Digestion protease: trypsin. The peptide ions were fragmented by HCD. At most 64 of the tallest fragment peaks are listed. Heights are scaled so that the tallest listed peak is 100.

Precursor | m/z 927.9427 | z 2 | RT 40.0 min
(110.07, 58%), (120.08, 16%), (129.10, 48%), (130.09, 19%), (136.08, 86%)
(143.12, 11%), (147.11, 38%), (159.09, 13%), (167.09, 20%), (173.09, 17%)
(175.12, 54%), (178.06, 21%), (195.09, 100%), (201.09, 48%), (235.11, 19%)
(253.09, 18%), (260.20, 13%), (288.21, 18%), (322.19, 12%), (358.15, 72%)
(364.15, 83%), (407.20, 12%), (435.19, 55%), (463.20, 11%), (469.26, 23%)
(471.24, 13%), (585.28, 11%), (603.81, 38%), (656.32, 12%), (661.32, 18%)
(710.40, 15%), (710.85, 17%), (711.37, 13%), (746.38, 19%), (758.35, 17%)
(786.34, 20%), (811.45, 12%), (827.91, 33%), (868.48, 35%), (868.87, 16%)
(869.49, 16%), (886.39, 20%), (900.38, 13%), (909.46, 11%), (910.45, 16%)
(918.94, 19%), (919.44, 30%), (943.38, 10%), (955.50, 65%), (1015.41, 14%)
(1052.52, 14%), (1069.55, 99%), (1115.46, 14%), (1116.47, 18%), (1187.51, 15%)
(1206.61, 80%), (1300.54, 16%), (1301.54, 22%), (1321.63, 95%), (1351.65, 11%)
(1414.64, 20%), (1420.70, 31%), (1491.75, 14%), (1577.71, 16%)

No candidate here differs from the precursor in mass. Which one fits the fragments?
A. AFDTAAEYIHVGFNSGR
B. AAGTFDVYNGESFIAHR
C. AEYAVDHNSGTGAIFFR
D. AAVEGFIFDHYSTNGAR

AEYAVDHNSGTGAIFFR, candidate C.

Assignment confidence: 99%
Fragment annotation: 110.07 = imm H, 120.08 = imm F, 136.08 = imm Y, 173.09 = a2, 175.12 = y1, 201.09 = b2, 235.11 = int YA, 253.09 = int DH, 322.19 = y2, 364.15 = b3, 407.20 = a4, 435.19 = b4, 469.26 = y3, 603.81 = y11(2+), 661.32 = y12(2+), 710.40 = y6, 710.85 = y13(2+), 746.38 = y14(2+), 758.35 = b15-H2O(2+), 786.34 = b7, 811.45 = y7, 827.91 = y15(2+), 868.48 = y8, 918.94 = p-H2O(2+), 919.44 = p-NH3(2+), 955.50 = y9, 1052.52 = y10-NH3, 1069.55 = y10, 1206.61 = y11, 1321.63 = y12, 1420.70 = y13, 1491.75 = y14